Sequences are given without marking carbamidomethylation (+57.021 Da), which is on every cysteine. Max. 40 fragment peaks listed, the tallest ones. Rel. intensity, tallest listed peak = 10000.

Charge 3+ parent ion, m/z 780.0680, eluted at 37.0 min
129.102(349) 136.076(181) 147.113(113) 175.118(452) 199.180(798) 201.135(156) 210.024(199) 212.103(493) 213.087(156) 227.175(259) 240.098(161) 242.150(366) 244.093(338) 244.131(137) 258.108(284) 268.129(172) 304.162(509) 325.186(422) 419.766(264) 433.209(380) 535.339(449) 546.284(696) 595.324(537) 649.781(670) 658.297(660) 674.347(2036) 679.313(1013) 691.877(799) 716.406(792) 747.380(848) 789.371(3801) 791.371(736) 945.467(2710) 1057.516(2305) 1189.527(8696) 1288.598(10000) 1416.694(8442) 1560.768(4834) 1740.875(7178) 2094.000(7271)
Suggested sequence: ILQENPNLKVDEGVDQLEER
Confidence: near certain, 99%
Theoretical neutral mass: 2337.1812 Da
Precursor mass error: +0.4 ppm
Explained intensity: 78%
Backbone bonds with an ion: 12 of 19
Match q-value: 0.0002
Source protein: Eukaryotic translation initiation factor 3 subunit C (CHLRE_04g217550v5, A0A2K3DTD5)
Organism: Chlamydomonas reinhardtii
Precursor neutral mass: 2337.182 Da
Order not shown by the fragments: Q3-N5, P6-L8, D11-E12, G13-V14
Interpreted peaks:
175.118 y1
304.162 y2
433.209 y3
546.284 y4
674.347 y5
789.371 y6
945.467 y8
1189.527 y10
1288.598 y11
1416.694 y12
1740.875 y15
227.175 b2
2094.000 y18-H2O
199.180 a2
212.103 int. NP
240.098 int. QE-H2O
242.150 int. LQ
244.093 int. EN
258.108 int. QE
325.186 int. PNL

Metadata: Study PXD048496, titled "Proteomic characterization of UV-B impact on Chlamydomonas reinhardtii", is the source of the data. Derived from Chlamydomonas reinhardtii. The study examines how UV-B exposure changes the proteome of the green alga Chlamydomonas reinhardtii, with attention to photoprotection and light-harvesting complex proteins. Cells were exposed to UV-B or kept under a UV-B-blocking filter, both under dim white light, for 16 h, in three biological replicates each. The sample was digested using trypsin. Spectra from Q Exactive HF.